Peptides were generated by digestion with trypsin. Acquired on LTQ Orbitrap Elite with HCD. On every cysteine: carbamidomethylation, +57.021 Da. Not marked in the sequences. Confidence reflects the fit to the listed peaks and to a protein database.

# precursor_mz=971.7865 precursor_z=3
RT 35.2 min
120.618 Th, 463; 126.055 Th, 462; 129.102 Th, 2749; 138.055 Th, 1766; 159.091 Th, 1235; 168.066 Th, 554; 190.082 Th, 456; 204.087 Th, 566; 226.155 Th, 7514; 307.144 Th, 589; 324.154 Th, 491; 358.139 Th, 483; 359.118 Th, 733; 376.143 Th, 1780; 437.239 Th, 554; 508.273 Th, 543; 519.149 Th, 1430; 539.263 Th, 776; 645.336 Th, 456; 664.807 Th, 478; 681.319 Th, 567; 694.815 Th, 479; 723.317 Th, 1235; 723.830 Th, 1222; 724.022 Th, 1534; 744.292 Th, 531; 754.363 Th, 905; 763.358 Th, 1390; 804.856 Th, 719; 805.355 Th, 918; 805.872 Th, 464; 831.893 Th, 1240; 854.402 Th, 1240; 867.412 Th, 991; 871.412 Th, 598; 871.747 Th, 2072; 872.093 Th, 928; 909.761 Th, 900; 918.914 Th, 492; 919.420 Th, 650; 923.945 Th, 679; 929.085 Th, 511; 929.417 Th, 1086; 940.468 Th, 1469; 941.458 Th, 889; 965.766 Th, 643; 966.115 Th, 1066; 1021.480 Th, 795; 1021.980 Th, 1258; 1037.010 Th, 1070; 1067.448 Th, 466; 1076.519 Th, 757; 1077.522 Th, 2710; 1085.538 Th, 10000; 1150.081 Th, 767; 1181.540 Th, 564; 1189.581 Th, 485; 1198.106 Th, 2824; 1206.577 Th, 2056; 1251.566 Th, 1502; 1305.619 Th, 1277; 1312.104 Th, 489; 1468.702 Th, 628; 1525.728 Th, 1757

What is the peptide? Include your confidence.
ADDGCPKPPEIAHGYVEHSVRYQCK
Confidence: high, 99%

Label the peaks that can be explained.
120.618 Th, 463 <unknown>; 126.055 Th, 462 <unknown>; 129.102 Th, 2749 <y1-H2O>; 138.055 Th, 1766 <unknown>; 159.091 Th, 1235 <unknown>; 168.066 Th, 554 <unknown>; 190.082 Th, 456 <unknown>; 204.087 Th, 566 <unknown>; 226.155 Th, 7514 <int. PK>; 307.144 Th, 589 <y2>; 324.154 Th, 491 <int. PPE>; 358.139 Th, 483 <unknown>; 359.118 Th, 733 <b4>; 376.143 Th, 1780 <unknown>; 437.239 Th, 554 <int. PPEI>; 508.273 Th, 543 <int. PPEIA>; 519.149 Th, 1430 <b5>; 539.263 Th, 776 <y8++>; 645.336 Th, 456 <int. PPEIAH>; 664.807 Th, 478 <unknown>; 681.319 Th, 567 <unknown>; 694.815 Th, 479 <b13++>; 723.317 Th, 1235 <b14++>; 723.830 Th, 1222 <unknown>; 724.022 Th, 1534 <unknown>; 744.292 Th, 531 <b7>; 754.363 Th, 905 <y5>; 763.358 Th, 1390 <y12++>; 804.856 Th, 719 <b15++>; 805.355 Th, 918 <b15++ iso1>; 805.872 Th, 464 <unknown>; 831.893 Th, 1240 <y13++>; 854.402 Th, 1240 <b16++>; 867.412 Th, 991 <y14++>; 871.412 Th, 598 <unknown>; 871.747 Th, 2072 <unknown>; 872.093 Th, 928 <unknown>; 909.761 Th, 900 <y23+++>; 918.914 Th, 492 <b17++>; 919.420 Th, 650 <b17++ iso1>; 923.945 Th, 679 <y15++>; 929.085 Th, 511 <unknown>; 929.417 Th, 1086 <unknown>; 940.468 Th, 1469 <y7>; 941.458 Th, 889 <unknown>; 965.766 Th, 643 <p-H2O+++>; 966.115 Th, 1066 <p-NH3+++>; 1021.480 Th, 795 <unknown>; 1021.980 Th, 1258 <unknown>; 1037.010 Th, 1070 <y17++>; 1067.448 Th, 466 <b10>; 1076.519 Th, 757 <y18-H2O++>; 1077.522 Th, 2710 <y8>; 1085.538 Th, 10000 <y18++>; 1150.081 Th, 767 <unknown>; 1181.540 Th, 564 <unknown>; 1189.581 Th, 485 <y20-NH3++>; 1198.106 Th, 2824 <y20++>; 1206.577 Th, 2056 <y9>; 1251.566 Th, 1502 <b12>; 1305.619 Th, 1277 <y10>; 1312.104 Th, 489 <unknown>; 1468.702 Th, 628 <y11>; 1525.728 Th, 1757 <y12>